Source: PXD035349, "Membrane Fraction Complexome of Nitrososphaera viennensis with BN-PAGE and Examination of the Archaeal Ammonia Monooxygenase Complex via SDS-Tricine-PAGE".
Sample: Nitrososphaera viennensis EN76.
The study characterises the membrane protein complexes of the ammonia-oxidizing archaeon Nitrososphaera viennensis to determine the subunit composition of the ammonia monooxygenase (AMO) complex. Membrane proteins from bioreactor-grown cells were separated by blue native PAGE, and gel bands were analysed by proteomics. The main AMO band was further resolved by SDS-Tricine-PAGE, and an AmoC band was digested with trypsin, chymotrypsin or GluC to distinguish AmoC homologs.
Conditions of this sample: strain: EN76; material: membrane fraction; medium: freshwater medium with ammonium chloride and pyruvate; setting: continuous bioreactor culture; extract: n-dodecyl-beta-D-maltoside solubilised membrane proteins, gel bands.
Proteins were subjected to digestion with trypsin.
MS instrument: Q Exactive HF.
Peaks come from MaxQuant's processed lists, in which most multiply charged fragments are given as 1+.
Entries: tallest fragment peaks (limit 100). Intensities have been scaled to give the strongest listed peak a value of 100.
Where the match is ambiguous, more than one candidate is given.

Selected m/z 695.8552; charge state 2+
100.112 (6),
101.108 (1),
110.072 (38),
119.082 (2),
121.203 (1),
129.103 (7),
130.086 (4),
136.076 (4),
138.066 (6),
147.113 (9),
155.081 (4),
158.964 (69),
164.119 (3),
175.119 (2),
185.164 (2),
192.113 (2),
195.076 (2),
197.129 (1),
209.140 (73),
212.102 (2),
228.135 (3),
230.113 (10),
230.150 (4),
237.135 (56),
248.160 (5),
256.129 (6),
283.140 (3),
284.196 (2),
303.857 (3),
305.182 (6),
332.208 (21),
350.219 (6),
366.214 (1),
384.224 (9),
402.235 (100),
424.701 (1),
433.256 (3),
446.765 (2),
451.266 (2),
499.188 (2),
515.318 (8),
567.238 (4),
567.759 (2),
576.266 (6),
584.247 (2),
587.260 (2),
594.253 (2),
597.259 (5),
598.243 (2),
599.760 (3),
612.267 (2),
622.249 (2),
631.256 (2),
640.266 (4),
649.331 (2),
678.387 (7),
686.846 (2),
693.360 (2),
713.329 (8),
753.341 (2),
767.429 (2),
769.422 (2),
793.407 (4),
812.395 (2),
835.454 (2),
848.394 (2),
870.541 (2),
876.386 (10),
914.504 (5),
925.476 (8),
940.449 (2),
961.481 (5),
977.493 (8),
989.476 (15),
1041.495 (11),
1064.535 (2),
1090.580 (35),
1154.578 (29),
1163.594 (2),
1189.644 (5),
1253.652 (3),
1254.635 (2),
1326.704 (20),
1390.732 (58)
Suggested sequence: HVLTM[Oxidation]DYLPGTK [almost certain, 99%]
PTMs: oxidation on M5; Intensity explained: 67%; Source protein: ABC-1 domain-containing protein (NVIE_027970, A0A060HKN0); Protein positions: 257-268; Protein's organism: Nitrososphaera viennensis; Observed mass: 1389.696 Da
Peaks accounted for: 147.113 = y_1 | 248.160 = y_2 | 305.182 = y_3 | 402.235 = y_4 | 515.318 = y_5 | 678.387 = y_6 | 793.407 = y_7 | 940.449 = y_8 | 1041.495 = y_9 | 1154.578 = y_10 | 1253.652 = y_11 | 237.135 = b_2 | 350.219 = b_3 | 451.266 = b_4 | 713.329 = b_6 | 876.386 = b_7 | 989.476 = b_8 | 129.103 = y_1-H2O | 130.086 = y_1-NH3 | 230.150 = y_2-H2O | 384.224 = y_4-H2O | 977.493 = y_9-CH4SO | 1090.580 = y_10-CH4SO | 1189.644 = y_11-CH4SO | 332.208 = b_3-H2O | 433.256 = b_4-H2O | 649.331 = b_6-CH4SO | 812.395 = b_7-CH4SO | 925.476 = b_8-CH4SO | 209.140 = a_2 | 848.394 = a_7 | 961.481 = a_8 | 686.846 = p-H2O^2 | 155.081 = internal-PG | 256.129 = internal-PGT | 101.108 = K immonium | 110.072 = H immonium | 136.076 = Y immonium